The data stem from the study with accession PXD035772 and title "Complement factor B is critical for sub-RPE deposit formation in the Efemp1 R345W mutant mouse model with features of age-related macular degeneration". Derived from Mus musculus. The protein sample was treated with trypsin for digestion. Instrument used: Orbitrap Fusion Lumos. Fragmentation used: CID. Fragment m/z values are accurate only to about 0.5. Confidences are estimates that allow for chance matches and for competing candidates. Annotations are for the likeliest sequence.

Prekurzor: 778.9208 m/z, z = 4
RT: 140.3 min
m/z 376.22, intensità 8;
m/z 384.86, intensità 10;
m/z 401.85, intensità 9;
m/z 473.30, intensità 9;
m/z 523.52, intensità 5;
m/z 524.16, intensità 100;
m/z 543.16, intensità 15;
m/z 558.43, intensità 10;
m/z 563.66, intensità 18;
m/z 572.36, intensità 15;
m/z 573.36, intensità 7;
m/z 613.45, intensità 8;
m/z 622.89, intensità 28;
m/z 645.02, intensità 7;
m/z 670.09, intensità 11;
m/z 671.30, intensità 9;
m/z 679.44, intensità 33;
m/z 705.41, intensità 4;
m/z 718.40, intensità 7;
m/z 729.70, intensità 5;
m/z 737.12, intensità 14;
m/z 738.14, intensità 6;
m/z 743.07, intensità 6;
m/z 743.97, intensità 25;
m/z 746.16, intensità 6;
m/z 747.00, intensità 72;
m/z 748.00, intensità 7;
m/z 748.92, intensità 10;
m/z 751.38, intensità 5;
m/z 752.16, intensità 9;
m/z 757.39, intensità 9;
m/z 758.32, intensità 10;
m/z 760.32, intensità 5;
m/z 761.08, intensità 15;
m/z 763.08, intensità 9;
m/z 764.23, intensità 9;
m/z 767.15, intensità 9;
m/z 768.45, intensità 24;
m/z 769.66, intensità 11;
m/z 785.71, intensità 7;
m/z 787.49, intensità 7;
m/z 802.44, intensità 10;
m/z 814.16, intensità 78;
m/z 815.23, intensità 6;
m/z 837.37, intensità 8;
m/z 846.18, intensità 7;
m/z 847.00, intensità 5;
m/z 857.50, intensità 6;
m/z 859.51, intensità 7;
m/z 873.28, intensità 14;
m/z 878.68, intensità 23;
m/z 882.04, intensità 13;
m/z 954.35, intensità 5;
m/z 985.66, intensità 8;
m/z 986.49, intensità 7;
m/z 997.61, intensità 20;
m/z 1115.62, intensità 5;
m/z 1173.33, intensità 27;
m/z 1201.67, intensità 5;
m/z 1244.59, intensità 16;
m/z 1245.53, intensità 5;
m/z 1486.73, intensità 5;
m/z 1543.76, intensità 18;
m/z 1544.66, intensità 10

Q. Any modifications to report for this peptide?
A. Modified: yes (a TMT 6/10/11-plex tag on the N-terminus, a TMT 6/10/11-plex tag on K17 and a TMT 6/10/11-plex tag on K22).

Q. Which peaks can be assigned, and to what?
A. 376.22: y1; 384.86: y5 2+; 473.30: y2; 543.16: y11 3+; 558.43: b8 2+; 563.66: y6 2+; 613.45: b4; 622.89: b9 2+; 645.02: y7 2+; 679.44: b10 2+; 737.12: y9 2+; 743.97: b11 2+; 747.00: y16-H2O 3+; 751.38: y5-NH3; 768.45: y5; 785.71: y10 2+; 814.16: y11 2+; 857.50: b6; 878.68: y12 2+; 985.66: b16-H2O 2+; 1115.62: b8; 1173.33: b17 2+; 1244.59: b9; 1245.53: b9 iso1; 1486.73: b11; 1543.76: b12; 1544.66: b12 iso1

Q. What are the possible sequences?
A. [+229.1629]-LQAADEEEELEGPPSYK[+229.1629]PPTPK[+229.1629]
Est. probability: 0.99
Alternatives: n/a

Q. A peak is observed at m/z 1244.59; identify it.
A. m/z: 1244.59 | Ion: b9 | Description: the first 9 residues (LQAADEEEE), charge 1+

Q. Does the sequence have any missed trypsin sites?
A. No missed cleavages.

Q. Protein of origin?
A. Nectin-2 (Nectin2, P32507), residues 382 to 403.